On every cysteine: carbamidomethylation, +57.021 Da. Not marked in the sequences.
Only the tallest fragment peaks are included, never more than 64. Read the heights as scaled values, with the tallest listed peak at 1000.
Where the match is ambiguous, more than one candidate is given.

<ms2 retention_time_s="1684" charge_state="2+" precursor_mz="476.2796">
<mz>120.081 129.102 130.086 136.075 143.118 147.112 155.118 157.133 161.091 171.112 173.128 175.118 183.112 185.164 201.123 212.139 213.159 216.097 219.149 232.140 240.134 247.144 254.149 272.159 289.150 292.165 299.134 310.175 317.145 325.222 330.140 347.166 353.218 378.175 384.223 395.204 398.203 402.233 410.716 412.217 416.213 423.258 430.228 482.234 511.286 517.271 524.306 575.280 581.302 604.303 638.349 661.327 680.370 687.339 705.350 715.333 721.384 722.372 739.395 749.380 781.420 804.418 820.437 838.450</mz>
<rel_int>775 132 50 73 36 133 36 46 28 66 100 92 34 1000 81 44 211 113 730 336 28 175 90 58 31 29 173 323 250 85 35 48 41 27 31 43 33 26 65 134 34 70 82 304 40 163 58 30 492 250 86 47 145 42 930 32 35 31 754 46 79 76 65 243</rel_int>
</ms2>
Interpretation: LVTNTIYK
Confidence: secure
Modified residues: none
Elemental formula: C44H74N10O13
Matched intensity: 36%
Cleavages seen: 6 of 7
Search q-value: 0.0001
Source protein: Multiple C2 and transmembrane domain-containing protein 1-like isoform X1 (LOC116295532, A0A6P8HV89)
Location: 444-451
Observed mass: 950.545 Da
Annotation: [(147.112, "y1"), (310.175, "y2"), (423.258, "y3"), (524.306, "y4"), (638.349, "y5"), (739.395, "y6"), (213.159, "b2"), (129.102, "y1-H2O"), (130.086, "y1-NH3"), (292.165, "y2-H2O"), (721.384, "y6-H2O"), (722.372, "y6-NH3"), (511.286, "b5-H2O"), (185.164, "a2"), (299.134, "TNT-H2O internal"), (317.145, "TNT internal"), (416.213, "VTNT internal"), (430.228, "TNTI internal"), (136.075, "Y immonium")]

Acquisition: The biological material was derived from Actinia fragacea. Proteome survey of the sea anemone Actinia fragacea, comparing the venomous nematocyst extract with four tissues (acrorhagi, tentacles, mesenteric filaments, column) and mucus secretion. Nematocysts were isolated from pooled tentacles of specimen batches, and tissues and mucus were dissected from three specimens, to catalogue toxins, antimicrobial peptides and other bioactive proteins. The sample: material: nematocysts; extract: SDT buffer protein extract, trypsin digest. For digestion, trypsin was used. The measurements were made on Q Exactive HF.